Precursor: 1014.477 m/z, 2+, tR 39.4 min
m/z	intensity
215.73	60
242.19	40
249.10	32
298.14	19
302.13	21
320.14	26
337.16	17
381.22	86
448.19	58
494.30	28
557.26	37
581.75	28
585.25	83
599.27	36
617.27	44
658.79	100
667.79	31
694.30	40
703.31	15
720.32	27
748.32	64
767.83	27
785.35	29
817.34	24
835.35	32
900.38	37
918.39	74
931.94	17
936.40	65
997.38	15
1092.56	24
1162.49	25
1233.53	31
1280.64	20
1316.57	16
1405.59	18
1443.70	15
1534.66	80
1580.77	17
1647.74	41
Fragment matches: [(381.22, "y3"), (494.30, "y4"), (1092.56, "y10"), (1280.64, "y12"), (1443.70, "y13"), (1580.77, "y14"), (249.10, "b2"), (320.14, "b3"), (448.19, "b4"), (585.25, "b5"), (748.32, "b6"), (835.35, "b7"), (936.40, "b8"), (1162.49, "b10"), (581.75, "b10^2"), (1233.53, "b11"), (617.27, "b11^2"), (667.79, "b12^2"), (703.31, "b13^2"), (1534.66, "b14"), (767.83, "b14^2"), (1647.74, "b15"), (931.94, "b17^2"), (817.34, "b7-H2O"), (918.39, "b8-H2O"), (1316.57, "b12-H2O"), (658.79, "b12-H2O^2"), (694.30, "b13-H2O^2"), (557.26, "a5"), (720.32, "a6"), (242.19, "internal IK"), (298.14, "internal PEA"), (302.13, "internal EAT"), (337.16, "internal HAQ"), (599.27, "internal PEATAE")]
Proposed peptides: {"[Gln->pyro-Glu]-QHAQHYSTPEATAEIKSF": "high"}
Chemical formula: C90H130N24O30
Calculated monoisotopic mass: 2026.9385 Da
Cleavages seen: 14 of 17
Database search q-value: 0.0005
From protein: Pupal cuticle protein (HERILL_LOCUS12885, A0A7R8V080)
Protein positions: 19-36
Precursor neutral mass: 2026.939 Da

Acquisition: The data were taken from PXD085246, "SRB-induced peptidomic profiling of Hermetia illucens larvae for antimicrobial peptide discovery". The sample material stems from Hermetia illucens. Experimental condition: material: whole larvae; time: fifth-instar larvae, 24 h after challenge; treatment: untreated control; extract: 8 M urea lysate, ultrafiltration filtrate (peptides). Which protease was used? None; the peptides were measured undigested. The instrument in this experiment was Q Exactive HF-X; ions were fragmented by HCD.